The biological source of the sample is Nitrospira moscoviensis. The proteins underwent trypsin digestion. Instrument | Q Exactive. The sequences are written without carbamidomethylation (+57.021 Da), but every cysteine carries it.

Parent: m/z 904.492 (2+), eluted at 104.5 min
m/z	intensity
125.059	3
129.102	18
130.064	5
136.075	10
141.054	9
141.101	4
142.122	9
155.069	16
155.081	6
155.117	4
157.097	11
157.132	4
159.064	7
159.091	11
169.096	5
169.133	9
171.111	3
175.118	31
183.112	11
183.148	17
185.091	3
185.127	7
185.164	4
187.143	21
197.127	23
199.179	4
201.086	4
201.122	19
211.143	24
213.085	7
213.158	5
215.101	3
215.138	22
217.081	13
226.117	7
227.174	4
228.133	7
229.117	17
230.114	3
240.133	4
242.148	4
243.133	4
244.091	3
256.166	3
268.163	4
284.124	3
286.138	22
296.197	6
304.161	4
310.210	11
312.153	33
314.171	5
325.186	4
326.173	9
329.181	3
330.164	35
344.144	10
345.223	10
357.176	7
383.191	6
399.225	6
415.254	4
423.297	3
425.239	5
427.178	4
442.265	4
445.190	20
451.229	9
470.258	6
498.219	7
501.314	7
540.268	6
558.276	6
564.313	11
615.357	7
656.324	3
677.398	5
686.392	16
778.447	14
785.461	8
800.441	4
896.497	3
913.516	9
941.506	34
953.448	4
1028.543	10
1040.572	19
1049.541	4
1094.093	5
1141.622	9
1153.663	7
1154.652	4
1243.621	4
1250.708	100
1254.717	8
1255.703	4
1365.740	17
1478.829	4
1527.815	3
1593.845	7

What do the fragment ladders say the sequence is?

The neutral mass is 1806.969 Da for the 2+ precursor at m/z 904.492.

y series (read from the C-terminus; start 19.018, water plus a proton):
y1 175.118: +156.100 = R
y2 304.161: +129.043 = E
y3 451.229: +147.068 = F
y4 564.313: +113.084 = L/I
y5 677.398: +113.085 = L/I
y6 778.447: +101.049 = T
y7 941.506: +163.059 = Y
y8 1040.572: +99.066 = V
y9 1153.663: +113.091 = L/I
y10 1250.708: +97.045 = P
y11 1365.740: +115.032 = D
y12 1478.829: +113.089 = L/I
y13 1593.845: +115.016 = D
End of the y ladder to MH+: 214.13 = a gap, perhaps L/I + T

The b series is read from the N-terminus and starts from a proton (1.007):
b2 215.138: +214.131 = a gap, perhaps L/I + T
b3 330.164: +115.026 = D
b5 558.276: +228.112 = a gap, perhaps D + L/I, or E + V, or M + P

Putting the steps together: [214.131]DLDPLVYTLLFER. This is not a full sequence. Any L could be I.

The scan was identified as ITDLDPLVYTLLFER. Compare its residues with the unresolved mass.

Gap 214.131 -> IT (214.132)
Whole peptide: calculated 1806.977 Da, measured 1806.969.

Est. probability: 0.99
Fragment ions: 1250.708 = y10, 330.164 = b3, 941.506 = y7, 312.153 = b3-H2O, 175.118 = y1, 211.143 = int. PL, 197.127 = b2-H2O, 215.138 = b2, 187.143 = a2, 445.190 = int. TDLD, 1040.572 = y8, 201.122 = int. DL-CO, 183.148 = int. PL-CO, 229.117 = int. DL, 1365.740 = y11, 778.447 = y6, 217.081 = int. TD, 310.210 = int. PLV, 564.313 = y4, 344.144 = int. DLD, 136.075 = Y immonium, 326.173 = int. LDP, 451.229 = y3, 1593.845 = y13, 1153.663 = y9, 213.085 = int. DP, 558.276 = b5, 540.268 = b5-H2O, 677.398 = y5, 213.158 = int. LV, 425.239 = b4-H2O, 185.164 = int. LV-CO, 199.179 = int. LL-CO, 227.174 = int. LL, 1478.829 = y12, 304.161 = y2, 185.091 = int. DP-CO